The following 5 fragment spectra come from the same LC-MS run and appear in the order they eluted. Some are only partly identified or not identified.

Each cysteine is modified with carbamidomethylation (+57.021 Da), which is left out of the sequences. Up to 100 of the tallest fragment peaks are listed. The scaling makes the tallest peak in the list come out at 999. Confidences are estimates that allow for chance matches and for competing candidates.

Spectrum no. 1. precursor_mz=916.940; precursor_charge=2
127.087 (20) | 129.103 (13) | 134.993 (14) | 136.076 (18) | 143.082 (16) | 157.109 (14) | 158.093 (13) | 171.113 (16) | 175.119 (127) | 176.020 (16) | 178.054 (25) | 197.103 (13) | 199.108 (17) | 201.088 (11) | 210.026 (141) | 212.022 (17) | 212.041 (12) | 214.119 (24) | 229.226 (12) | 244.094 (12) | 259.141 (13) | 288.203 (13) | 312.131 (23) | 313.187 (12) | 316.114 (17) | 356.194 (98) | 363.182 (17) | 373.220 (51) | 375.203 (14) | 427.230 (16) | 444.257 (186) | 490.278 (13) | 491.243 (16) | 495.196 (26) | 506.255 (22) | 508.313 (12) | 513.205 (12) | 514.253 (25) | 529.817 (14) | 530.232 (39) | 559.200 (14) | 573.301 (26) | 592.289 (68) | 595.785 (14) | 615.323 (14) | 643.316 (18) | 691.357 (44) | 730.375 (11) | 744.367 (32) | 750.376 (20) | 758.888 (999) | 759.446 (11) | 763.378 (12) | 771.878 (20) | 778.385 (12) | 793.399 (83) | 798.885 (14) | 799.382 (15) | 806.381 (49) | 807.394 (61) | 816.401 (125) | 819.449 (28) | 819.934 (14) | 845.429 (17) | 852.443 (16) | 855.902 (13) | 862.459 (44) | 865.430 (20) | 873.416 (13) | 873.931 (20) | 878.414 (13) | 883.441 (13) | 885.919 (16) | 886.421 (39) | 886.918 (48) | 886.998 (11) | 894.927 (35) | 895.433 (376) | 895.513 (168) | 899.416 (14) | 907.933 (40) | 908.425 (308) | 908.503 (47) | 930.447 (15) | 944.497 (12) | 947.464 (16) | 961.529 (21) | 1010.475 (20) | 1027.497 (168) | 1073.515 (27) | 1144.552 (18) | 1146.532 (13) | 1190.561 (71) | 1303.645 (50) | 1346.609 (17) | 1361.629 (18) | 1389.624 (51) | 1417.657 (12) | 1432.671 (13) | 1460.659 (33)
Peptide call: (carb)-GTDGRIYPWGNEAPTR
Est. probability: 0.80
Alternative assignments: something unlisted (0.20)
Precursor neutral mass: 1831.865 Da
Fragment ions: [(136.076, "Imm-Y"), (157.109, "y1-H2O"), (158.093, "y1-NH3"), (171.113, "int(PT-CO)"), (175.119, "y1"), (199.108, "int(PT)"), (201.088, "int(EA)"), (244.094, "int(NE)"), (259.141, "y2-NH3"), (356.194, "y3-NH3"), (373.220, "y3"), (427.230, "y4-NH3"), (444.257, "y4"), (490.278, "int(GRIY)"), (513.205, "b5-NH3"), (514.253, "y9²⁺"), (530.232, "b5"), (573.301, "y5"), (595.785, "y10²⁺"), (615.323, "a6"), (643.316, "b6"), (730.375, "y12²⁺"), (744.367, "y7"), (750.376, "y13-NH3²⁺"), (758.888, "y13²⁺"), (778.385, "a7"), (806.381, "b7"), (807.394, "y14-H2O²⁺"), (816.401, "y14²⁺"), (907.933, "precursor-H2O²⁺"), (908.425, "precursor-NH3²⁺"), (930.447, "y8"), (1010.475, "y9-NH3"), (1027.497, "y9"), (1146.532, "b10"), (1190.561, "y10"), (1303.645, "y11"), (1361.629, "a12"), (1389.624, "b12"), (1432.671, "a13"), (1460.659, "b13")]

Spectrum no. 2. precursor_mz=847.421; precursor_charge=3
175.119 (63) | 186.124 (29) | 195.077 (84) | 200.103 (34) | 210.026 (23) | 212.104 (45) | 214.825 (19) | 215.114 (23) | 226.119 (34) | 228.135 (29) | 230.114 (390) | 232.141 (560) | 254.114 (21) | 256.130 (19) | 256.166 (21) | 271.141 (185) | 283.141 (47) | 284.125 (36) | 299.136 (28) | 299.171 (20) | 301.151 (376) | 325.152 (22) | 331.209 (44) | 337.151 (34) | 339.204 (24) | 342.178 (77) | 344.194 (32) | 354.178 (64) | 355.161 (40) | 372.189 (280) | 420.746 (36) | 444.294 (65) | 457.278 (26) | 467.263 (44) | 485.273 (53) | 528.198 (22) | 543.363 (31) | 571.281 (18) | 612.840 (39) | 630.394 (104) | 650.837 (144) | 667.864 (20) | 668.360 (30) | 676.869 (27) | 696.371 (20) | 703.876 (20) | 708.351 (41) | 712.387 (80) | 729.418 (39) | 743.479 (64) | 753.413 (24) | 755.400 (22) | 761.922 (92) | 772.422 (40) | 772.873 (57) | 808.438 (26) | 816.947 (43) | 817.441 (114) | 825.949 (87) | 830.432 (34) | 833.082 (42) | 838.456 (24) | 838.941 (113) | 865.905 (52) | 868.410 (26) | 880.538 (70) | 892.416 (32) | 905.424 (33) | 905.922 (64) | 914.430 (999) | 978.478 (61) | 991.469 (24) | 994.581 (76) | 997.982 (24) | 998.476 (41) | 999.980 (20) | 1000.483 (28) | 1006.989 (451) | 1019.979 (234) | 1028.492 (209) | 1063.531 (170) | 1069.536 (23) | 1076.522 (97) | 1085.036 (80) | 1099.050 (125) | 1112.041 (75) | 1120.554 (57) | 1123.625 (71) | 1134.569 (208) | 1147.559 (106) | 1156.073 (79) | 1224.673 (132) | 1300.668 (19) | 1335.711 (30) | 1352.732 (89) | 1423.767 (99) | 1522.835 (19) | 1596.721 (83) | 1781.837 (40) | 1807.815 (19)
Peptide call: TQAAIGK(carb)PGEEDLYRFTATTDGR
Est. probability: 0.90
Modifications: carbamylation on K7 | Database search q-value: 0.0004 | Protein's organism: Candidatus Nitrospira | Precursor neutral mass: 2539.241 Da | Order not shown by the fragments: T1-Q2, G9-E10, L13-R15, F16-D21
Fragment ions: [(175.119, "y1"), (200.103, "int(QA)"), (212.104, "b2-H2O"), (215.114, "y2-NH3"), (230.114, "b2"), (232.141, "y2"), (256.166, "int(AAI)"), (271.141, "int(QAA)"), (283.141, "b3-H2O"), (284.125, "b3-NH3"), (301.151, "b3"), (344.194, "a4"), (354.178, "b4-H2O"), (355.161, "b4-NH3"), (372.189, "b4"), (457.278, "a5"), (467.263, "b5-H2O"), (485.273, "b5"), (528.198, "int(PGEED)"), (650.837, "y11²⁺"), (696.371, "b7-NH3"), (708.351, "y12²⁺"), (772.873, "y13²⁺"), (865.905, "y15²⁺"), (868.410, "y8"), (905.424, "y16-H2O²⁺"), (905.922, "y16-NH3²⁺"), (914.430, "y16²⁺"), (991.469, "y17-NH3²⁺"), (999.980, "y17²⁺"), (1000.483, "y17²⁺ iso1"), (1019.979, "y18-NH3²⁺"), (1028.492, "y18²⁺"), (1076.522, "y19-NH3²⁺"), (1085.036, "y19²⁺"), (1112.041, "y20-NH3²⁺"), (1120.554, "y20²⁺"), (1147.559, "y21-NH3²⁺"), (1156.073, "y21²⁺"), (1300.668, "y11")]

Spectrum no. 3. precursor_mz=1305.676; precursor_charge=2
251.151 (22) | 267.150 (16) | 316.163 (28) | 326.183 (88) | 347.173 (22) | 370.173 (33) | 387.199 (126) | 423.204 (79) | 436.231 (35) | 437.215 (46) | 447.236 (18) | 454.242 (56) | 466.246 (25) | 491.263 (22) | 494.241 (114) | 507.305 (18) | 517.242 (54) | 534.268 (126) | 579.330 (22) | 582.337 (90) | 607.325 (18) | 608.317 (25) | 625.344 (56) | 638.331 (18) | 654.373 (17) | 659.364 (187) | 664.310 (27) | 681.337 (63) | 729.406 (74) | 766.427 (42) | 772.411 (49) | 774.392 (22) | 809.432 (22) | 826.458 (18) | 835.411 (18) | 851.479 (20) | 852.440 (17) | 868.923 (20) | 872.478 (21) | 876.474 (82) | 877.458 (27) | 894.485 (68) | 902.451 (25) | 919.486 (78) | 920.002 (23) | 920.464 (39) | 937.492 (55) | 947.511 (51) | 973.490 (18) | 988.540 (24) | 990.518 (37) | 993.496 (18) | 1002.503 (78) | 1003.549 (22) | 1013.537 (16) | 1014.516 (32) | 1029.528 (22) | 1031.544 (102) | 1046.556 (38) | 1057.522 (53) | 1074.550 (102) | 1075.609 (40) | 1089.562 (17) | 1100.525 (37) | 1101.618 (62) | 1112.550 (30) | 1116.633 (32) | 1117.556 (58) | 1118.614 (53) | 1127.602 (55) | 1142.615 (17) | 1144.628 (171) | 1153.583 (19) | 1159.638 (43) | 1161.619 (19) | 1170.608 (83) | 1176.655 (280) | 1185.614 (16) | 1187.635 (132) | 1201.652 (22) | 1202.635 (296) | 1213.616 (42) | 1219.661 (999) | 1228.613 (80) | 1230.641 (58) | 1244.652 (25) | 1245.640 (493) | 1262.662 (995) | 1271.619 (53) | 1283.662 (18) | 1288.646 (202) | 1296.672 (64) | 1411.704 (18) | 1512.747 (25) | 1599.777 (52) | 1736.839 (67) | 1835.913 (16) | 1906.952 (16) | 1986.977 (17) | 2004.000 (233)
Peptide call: FFQAIPAVHSTDALSGQNFVFGTR
Est. probability: 0.90
Modifications: none | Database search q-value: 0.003 | Protein's organism: Candidatus Nitrospira | Precursor neutral mass: 2609.337 Da | Order not shown by the fragments: F1-Q3, A13-L14, S15-F19, V20-R24
Fragment ions: [(267.150, "a2"), (316.163, "y3-NH3"), (423.204, "b3"), (466.246, "a4"), (494.241, "b4"), (579.330, "y5"), (607.325, "b5"), (868.923, "y16²⁺"), (993.496, "y19-H2O²⁺"), (1002.503, "y19²⁺"), (1057.522, "b20-NH3²⁺"), (1112.550, "y10"), (1296.672, "y12"), (1411.704, "y13"), (1512.747, "y14"), (1599.777, "y15"), (1736.839, "y16"), (1835.913, "y17"), (1906.952, "y18"), (1986.977, "y19-NH3"), (2004.000, "y19")]

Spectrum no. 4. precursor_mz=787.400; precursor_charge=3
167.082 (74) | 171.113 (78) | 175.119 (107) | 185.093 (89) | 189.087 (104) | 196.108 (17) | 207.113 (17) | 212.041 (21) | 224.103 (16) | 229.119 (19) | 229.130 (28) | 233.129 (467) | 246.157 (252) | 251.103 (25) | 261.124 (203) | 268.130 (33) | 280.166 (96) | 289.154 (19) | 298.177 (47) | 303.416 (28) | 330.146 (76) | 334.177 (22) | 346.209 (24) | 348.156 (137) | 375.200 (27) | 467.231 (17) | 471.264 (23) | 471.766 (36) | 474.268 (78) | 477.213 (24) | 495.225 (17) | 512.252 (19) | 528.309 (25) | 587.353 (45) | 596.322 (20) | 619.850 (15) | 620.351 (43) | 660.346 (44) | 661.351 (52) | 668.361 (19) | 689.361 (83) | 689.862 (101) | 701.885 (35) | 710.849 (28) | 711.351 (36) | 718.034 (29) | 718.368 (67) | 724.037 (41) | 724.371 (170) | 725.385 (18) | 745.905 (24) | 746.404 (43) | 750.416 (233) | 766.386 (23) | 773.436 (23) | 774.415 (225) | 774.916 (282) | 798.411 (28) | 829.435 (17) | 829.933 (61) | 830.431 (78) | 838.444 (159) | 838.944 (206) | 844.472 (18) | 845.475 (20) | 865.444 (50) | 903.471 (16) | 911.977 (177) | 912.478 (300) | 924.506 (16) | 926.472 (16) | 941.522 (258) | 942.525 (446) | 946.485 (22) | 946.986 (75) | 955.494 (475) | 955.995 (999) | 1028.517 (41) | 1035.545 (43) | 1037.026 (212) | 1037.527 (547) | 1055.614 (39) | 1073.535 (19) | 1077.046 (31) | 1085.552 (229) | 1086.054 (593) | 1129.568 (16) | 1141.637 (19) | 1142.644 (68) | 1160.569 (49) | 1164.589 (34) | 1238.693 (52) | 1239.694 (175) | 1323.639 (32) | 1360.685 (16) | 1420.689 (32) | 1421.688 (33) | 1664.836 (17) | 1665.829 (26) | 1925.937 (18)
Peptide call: TSPYSFQGLGREGLDYLVEAR selected as M+2
Est. probability: 0.99
Modifications: none | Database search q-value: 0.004 | Protein's organism: Candidatus Nitrospira | Precursor neutral mass: 2359.178 Da (M+2 peak) | Order not shown by the fragments: T1-S2, G10-R11, G13-L14
Fragment ions: [(175.119, "y1"), (189.087, "b2"), (229.130, "y2-NH3"), (246.157, "y2"), (268.130, "b3-H2O"), (330.146, "int(SPY-H2O)"), (348.156, "int(SPY)"), (375.200, "y3"), (474.268, "y4"), (495.225, "int(PYSF)"), (587.353, "y5"), (689.361, "y12²⁺"), (689.862, "y12²⁺ iso1"), (724.037, "y19³⁺"), (724.371, "y19³⁺ iso1"), (745.905, "y13²⁺"), (746.404, "y13²⁺ iso1"), (750.416, "y6"), (774.415, "y14²⁺"), (774.916, "y14²⁺ iso1"), (829.435, "y15-H2O²⁺"), (829.933, "y15-NH3²⁺"), (830.431, "y15-NH3²⁺ iso1"), (838.444, "y15²⁺"), (838.944, "y15²⁺ iso1"), (865.444, "y7"), (903.471, "y16-NH3²⁺"), (911.977, "y16²⁺"), (912.478, "y16²⁺ iso1"), (946.485, "y17-H2O²⁺"), (946.986, "y17-NH3²⁺"), (955.494, "y17²⁺"), (955.995, "y17²⁺ iso1"), (1028.517, "y18-NH3²⁺"), (1035.545, "y9"), (1037.026, "y18²⁺"), (1037.527, "y18²⁺ iso1"), (1077.046, "y19-NH3²⁺"), (1085.552, "y19²⁺"), (1086.054, "y19²⁺ iso1"), (1164.589, "y10"), (1323.639, "b12"), (1360.685, "y12-NH3")]

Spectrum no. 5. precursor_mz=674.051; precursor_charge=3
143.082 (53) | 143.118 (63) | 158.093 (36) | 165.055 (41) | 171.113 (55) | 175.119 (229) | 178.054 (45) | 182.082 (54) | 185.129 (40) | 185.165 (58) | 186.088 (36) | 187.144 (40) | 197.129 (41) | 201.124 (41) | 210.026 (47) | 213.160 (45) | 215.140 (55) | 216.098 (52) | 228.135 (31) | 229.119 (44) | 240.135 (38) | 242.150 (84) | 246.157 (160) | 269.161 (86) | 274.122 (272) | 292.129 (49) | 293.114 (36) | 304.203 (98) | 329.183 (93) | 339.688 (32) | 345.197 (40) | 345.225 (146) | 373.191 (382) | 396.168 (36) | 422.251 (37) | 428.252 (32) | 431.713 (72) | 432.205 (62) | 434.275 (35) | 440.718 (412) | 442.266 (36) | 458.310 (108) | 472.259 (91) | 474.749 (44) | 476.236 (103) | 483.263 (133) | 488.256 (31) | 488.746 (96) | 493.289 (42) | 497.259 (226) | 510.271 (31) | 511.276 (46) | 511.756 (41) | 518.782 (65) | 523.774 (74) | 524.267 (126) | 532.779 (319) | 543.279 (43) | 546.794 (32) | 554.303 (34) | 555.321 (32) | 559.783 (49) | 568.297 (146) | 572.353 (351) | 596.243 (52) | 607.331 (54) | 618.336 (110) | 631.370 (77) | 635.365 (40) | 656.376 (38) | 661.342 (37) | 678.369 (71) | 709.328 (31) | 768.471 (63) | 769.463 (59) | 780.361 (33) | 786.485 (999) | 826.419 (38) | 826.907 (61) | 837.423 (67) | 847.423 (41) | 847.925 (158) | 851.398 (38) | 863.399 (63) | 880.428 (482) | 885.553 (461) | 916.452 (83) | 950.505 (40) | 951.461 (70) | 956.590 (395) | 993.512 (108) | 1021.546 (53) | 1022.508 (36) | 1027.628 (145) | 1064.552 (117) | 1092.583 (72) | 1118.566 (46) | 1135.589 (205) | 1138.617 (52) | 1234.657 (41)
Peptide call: LK(carb)HANASDLAAVLTNLVAR
Est. probability: 0.75
Alternative assignments: (carb)-LKHANASDLAAVLTNLVAR (0.10)
Same sequence; the site is what is uncertain.
Protein's organism: Candidatus Nitrospira | Precursor neutral mass: 2019.131 Da
Fragment ions (best match): [(143.082, "int(AA)"), (143.118, "int(AV-CO)"), (158.093, "y1-NH3"), (171.113, "int(AV)"), (175.119, "y1"), (185.129, "int(LA)"), (185.165, "int(VL-CO)"), (186.088, "int(AN)"), (187.144, "int(LT-CO)"), (197.129, "int(LT-H2O)"), (201.124, "int(DL-CO)"), (213.160, "int(VL)"), (215.140, "int(LT)"), (216.098, "int(TN)"), (228.135, "int(NL)"), (229.119, "int(DL)"), (242.150, "int(AAV)"), (246.157, "y2"), (329.183, "int(LTN)"), (339.688, "b6²⁺"), (345.225, "y3"), (422.251, "b3"), (428.252, "int(VLTN)"), (431.713, "b8-H2O²⁺"), (432.205, "b8-NH3²⁺"), (434.275, "y8-H2O²⁺"), (440.718, "b8²⁺"), (442.266, "int(LTNL)"), (458.310, "y4"), (488.256, "b9-H2O²⁺"), (488.746, "b9-NH3²⁺"), (493.289, "b4"), (497.259, "b9²⁺"), (523.774, "b10-H2O²⁺"), (524.267, "b10-NH3²⁺"), (532.779, "b10²⁺"), (555.321, "y5-NH3"), (559.783, "b11-NH3²⁺"), (568.297, "b11²⁺"), (572.353, "y5"), (607.331, "b5"), (656.376, "y6-NH3"), (661.342, "b6-NH3"), (678.369, "b6"), (768.471, "y7-H2O"), (769.463, "y7-NH3"), (786.485, "y7"), (863.399, "b8-NH3"), (880.428, "b8"), (885.553, "y8"), (956.590, "y9"), (993.512, "b9"), (1027.628, "y10"), (1064.552, "b10"), (1118.566, "b11-NH3"), (1135.589, "b11"), (1234.657, "b12")]

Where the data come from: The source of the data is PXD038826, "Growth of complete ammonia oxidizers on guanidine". The sample under study is from Candidatus Nitrospira inopinata. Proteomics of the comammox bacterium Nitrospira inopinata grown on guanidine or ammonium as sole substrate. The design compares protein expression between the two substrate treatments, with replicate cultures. The digesting enzyme was trypsin. Instrument = Q Exactive HF; fragmentation = HCD.